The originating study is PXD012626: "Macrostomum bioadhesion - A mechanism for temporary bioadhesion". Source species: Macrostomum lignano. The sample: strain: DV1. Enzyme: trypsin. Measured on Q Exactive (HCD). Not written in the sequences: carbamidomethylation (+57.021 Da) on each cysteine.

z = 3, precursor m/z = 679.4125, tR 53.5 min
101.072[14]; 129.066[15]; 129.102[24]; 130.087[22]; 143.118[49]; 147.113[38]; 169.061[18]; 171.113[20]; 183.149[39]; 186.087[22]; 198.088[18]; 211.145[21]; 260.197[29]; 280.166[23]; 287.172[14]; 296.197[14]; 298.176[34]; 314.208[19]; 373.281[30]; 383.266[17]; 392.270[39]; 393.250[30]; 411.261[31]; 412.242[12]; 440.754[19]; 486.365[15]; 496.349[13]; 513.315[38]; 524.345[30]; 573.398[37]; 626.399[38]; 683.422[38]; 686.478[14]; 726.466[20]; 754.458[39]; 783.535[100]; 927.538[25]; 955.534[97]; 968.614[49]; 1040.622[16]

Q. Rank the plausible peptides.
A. SRVAVLGASGGIGQPLSLLLK (prob. 0.99)

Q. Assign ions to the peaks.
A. y1 147.11, y2 260.20, y3 373.28, y4 486.37, y5 573.40, y6 686.48, y7 783.54, y7^2 392.27, y9 968.61, b5 513.32, b6 626.40, b7 683.42, b8 754.46, b11 955.53, y1-18 129.10, y1-17 130.09, y7-18^2 383.27, b9-18^2 412.24, b10-18^2 440.75, a8 726.47, a11 927.54, GA internal 129.07, VA-28 internal 143.12, VA internal 171.11, PL-28 internal 183.15, GQ internal 186.09, PL internal 211.15, PLS-18 internal 280.17, LSL-18 internal 296.20, PLS internal 298.18, LSL internal 314.21, PLSL internal 411.26, PLSLL internal 524.35, immonium Q 101.07

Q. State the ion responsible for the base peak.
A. m/z 783.535 = y7; the last 7 residues (PLSLLLK), charge 1+.

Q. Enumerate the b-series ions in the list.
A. b5, b6, b7, b8 and b11.

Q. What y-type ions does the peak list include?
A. y1, y2, y3, y4, y5, y6, y7 and y9.

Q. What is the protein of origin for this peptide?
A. Malate dehydrogenase (BOX15_Mlig032304g3, A0A267H613), residues 33 to 53; the same sequence is also encoded elsewhere (other genes: 3).